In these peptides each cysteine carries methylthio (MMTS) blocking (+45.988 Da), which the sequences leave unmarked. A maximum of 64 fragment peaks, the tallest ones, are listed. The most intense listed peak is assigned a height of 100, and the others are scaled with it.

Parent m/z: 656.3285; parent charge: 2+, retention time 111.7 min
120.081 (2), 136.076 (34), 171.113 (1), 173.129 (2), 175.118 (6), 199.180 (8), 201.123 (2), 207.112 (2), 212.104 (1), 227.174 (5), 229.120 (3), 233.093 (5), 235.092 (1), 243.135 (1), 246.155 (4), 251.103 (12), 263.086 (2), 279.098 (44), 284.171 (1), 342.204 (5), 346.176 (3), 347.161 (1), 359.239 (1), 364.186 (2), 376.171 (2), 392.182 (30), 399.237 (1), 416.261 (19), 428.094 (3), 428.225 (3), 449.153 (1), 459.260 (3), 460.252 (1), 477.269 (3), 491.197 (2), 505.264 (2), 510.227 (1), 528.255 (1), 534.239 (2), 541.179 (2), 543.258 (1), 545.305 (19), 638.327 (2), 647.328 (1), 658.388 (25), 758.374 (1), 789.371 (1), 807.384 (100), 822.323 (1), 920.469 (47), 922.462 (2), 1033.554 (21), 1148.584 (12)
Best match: YDLLCLEGLAR
Estimated probability: 99%
Not ruled out: n/a
Formula: C57H94N14O17S2 | Theoretical neutral mass: 1310.6363 Da | Error: +4.7 ppm | Bonds covered: 10 of 10 | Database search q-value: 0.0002 | Source protein: Phenylalanine--tRNA ligase beta subunit (Farsb, Q68FT7)
Identified fragments:
- 136.076: immonium Y
- 171.113: internal GL
- 175.118: y1
- 199.180: internal LL-CO
- 201.123: internal DL-CO
- 227.174: internal LL
- 229.120: internal DL
- 235.092: internal LC-CO
- 243.135: internal LE
- 246.155: y2
- 251.103: a2
- 263.086: internal LC
- 279.098: b2
- 342.204: internal DLL
- 359.239: y3
- 364.186: a3
- 376.171: internal LLC
- 392.182: b3
- 399.237: y4-NH3
- 416.261: y4
- 449.153: internal CLEG
- 477.269: a4
- 491.197: internal DLLC
- 505.264: b4
- 545.305: y5
- 658.388: y6
- 789.371: y7-H2O
- 807.384: y7
- 920.469: y8
- 1033.554: y9
- 1148.584: y10

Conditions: The sample comes from Rattus norvegicus. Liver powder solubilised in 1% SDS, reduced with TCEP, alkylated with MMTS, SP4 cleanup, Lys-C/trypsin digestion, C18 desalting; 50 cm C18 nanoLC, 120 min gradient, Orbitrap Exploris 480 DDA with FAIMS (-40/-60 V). Conditions of this sample: strain: BXH6 recombinant inbred; material: liver; genotype: Tuft1 nonsense mutant. Enzyme used for proteolysis: trypsin. MS/MS on Orbitrap Exploris 480, fragmentation by HCD.